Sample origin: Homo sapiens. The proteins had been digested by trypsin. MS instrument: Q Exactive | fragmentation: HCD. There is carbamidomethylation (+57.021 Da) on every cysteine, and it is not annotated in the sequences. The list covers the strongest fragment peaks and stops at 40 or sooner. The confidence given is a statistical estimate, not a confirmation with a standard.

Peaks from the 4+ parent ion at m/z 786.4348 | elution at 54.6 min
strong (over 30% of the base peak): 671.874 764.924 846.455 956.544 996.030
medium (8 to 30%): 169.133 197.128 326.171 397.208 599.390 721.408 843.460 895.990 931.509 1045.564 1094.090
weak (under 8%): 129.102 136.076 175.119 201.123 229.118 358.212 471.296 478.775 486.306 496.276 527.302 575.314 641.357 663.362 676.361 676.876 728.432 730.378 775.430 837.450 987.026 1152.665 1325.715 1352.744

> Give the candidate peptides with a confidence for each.
DLEKPFLLPVEAVYSVPGRGTVVTGTLER, probability 99%

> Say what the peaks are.
y(16)++ 846.455, b(8) 956.544, y(15)++ 764.924, y(13)++ 671.874, y(19)++ 996.030, y(17)++ 895.990, internal PVE 326.171, y(18)++ 931.509, y(21)++ 1094.090, y(14)++ 721.408, b(7) 843.460, internal PV-CO 169.133, internal PVEA 397.208, internal PV 197.128, y(20)++ 1045.564, b(9)++ 527.302, b(12) 1352.744, imm(Y) 136.076, y(1) 175.119, internal PFL 358.212, b(11)++ 641.357, y(13)-NH3++ 663.362, a(2) 201.123, internal PFLL 471.296, y(6) 676.361, b(12)++ 676.876, y(16)-H2O++ 837.450, y(13)-NH3 1325.715, b(10) 1152.665, y(5) 575.314, b(2) 229.118, internal KPFL 486.306, y(19)-H2O++ 987.026, y(7) 775.430, b(6) 730.378, internal PVEAV 496.276, b(8)++ 478.775

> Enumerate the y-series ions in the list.
y1, y5, y6, y7, y13, y14, y15, y16, y17, y18, y19, y20 and y21.

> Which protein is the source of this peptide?
Elongation factor Tu, mitochondrial (TUFM, P49411), residues 256 to 284.